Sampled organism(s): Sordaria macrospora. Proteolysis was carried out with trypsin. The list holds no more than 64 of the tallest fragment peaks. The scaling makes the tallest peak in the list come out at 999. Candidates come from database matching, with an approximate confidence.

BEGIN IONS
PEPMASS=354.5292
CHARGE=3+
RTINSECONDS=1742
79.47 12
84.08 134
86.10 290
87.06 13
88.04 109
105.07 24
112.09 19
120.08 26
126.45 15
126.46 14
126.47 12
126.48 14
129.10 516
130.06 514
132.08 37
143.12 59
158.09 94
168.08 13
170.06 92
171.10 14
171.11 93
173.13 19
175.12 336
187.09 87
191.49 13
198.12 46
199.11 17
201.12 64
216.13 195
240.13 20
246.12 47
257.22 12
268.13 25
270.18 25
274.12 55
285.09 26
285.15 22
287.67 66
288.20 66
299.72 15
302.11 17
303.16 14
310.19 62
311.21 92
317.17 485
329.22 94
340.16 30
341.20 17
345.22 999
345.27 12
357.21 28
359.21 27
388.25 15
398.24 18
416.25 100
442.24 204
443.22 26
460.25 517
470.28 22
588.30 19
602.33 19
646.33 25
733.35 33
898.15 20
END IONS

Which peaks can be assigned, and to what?
- y_1 +R, 175.12
- y_2 +L, 288.20
- y_3 +G, 345.22
- y_4 +D, 460.25
- y_5 +W, 646.33
- b_2 +SK, 216.13
- b_3 +I, 329.22
- b_4 +S, 416.25
- y_1-NH3, 158.09
- y_4-H2O, 442.24
- y_4-NH3, 443.22
- b_2-H2O, 198.12
- b_2-NH3, 199.11
- b_3-H2O, 311.21
- b_4-H2O, 398.24
- int GL-CO, 143.12
- int GL, 171.11
- int IS-CO, 173.13
- int IS, 201.12
- int SW-CO, 246.12
- int SW, 274.12
- int WD, 302.11
- imm K-NH3, 84.08
- imm L/I, 86.10
- imm D, 88.04
- imm R-NH3, 112.09

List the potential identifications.
SKISWDGLR
Reliability: 0.99